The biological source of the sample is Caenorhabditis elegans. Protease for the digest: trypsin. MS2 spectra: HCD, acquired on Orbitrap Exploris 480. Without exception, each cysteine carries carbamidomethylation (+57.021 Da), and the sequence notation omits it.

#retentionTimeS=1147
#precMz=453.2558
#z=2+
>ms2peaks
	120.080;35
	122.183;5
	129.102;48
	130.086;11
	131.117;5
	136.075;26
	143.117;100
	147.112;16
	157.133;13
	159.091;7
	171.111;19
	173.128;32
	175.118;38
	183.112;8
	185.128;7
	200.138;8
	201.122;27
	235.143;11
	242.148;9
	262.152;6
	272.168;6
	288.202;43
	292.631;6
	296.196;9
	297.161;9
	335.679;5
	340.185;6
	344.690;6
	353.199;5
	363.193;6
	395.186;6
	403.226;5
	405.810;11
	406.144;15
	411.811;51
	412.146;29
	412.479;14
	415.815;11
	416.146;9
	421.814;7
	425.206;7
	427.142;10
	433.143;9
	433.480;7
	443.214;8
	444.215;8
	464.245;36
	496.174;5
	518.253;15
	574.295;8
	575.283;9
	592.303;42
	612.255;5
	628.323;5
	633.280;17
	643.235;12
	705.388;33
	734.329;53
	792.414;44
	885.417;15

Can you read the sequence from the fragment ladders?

The precursor is at m/z 453.2558, its charge is 2+, and its neutral mass is 904.497 Da.

y ladder from the C-terminus, baseline water + proton = 19.018:
y1 175.118: +156.100 = R
y2 262.152: +87.034 = S
y3 363.193: +101.041 = T
y4 464.245: +101.052 = T
y5 592.303: +128.058 = Q
y6 705.388: +113.085 = L/I
y7 792.414: +87.026 = S
Gap from the last y ion to MH+: 113.09 = L/I

The matched peptide reads LSLQTTSR and has a calculated mass of 904.498 Da. These steps cannot tell L from I.

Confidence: confident
Peaks accounted for: 173.128 = a(2), 175.118 = y(1), 183.112 = b(2)-H2O, 201.122 = b(2), 262.152 = y(2), 296.196 = b(3)-H2O, 353.199 = y(6)++, 363.193 = y(3), 464.245 = y(4), 574.295 = y(5)-H2O, 575.283 = y(5)-NH3, 592.303 = y(5), 705.388 = y(6), 792.414 = y(7)